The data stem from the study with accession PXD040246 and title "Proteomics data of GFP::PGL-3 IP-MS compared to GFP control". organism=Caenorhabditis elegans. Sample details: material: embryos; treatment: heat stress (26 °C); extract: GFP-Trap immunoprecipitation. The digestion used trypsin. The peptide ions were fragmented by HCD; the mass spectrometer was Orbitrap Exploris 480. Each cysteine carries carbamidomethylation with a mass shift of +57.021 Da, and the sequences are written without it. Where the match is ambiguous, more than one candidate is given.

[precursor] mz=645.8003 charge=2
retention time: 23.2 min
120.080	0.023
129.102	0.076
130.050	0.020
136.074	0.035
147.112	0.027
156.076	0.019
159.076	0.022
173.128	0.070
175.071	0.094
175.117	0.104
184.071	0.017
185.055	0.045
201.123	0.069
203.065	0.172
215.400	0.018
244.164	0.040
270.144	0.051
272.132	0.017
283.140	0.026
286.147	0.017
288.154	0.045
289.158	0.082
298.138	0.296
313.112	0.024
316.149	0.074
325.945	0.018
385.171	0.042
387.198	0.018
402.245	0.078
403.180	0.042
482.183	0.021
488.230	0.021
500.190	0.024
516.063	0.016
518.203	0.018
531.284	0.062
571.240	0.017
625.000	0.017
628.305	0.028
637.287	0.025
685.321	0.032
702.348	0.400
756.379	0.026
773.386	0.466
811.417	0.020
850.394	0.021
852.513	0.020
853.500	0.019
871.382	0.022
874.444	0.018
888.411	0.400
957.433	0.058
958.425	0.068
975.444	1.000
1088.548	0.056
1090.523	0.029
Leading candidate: DSISDAGNELNR, near certain
Elemental formula: C50H83N17O23; Precursor mass error: +1.0 ppm; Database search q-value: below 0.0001; Order taken from the database: D1-S2, G7-N8
Peak labels: 975.444 (y9); 773.386 (y7); 702.348 (y6); 888.411 (y8); 298.138 (b3-H2O); 203.065 (b2); 175.117 (y1); 175.071 (a2); 289.158 (y2); 402.245 (y3); 316.149 (b3); 173.128 (SI-CO internal); 201.123 (SI internal); 958.425 (y9-NH3); 531.284 (y4); 957.433 (y9-H2O); 288.154 (a3); 185.055 (b2-H2O); 385.171 (b4-H2O); 403.180 (b4); 685.321 (y6-NH3); 628.305 (y5-NH3); 637.287 (parent-NH3²⁺); 500.190 (b5-H2O); 871.382 (y8-NH3); 488.230 (y9²⁺); 387.198 (y7²⁺); 518.203 (b5); 272.132 (y2-NH3); 571.240 (b6-H2O)